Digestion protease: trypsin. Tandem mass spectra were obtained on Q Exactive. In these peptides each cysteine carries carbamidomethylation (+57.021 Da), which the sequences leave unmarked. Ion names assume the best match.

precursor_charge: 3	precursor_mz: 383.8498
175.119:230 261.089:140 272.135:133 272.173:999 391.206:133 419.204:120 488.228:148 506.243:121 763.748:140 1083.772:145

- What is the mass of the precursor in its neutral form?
  Multiplying (m/z − 1.00728) by 3 gives a neutral mass of 1148.528 Da.

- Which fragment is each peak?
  {"y1": 175.119, "y2": 272.173, "b2": 272.135, "b3": 419.204, "b4": 506.243, "b4-H2O": 488.228, "a3": 391.206}

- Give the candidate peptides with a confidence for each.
  * RDFSQEDPR (99%)

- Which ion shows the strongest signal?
  The ion y2 accounts for m/z 272.173: the last 2 residues (PR), charge 1+.

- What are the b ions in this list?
  b2, b3 and b4.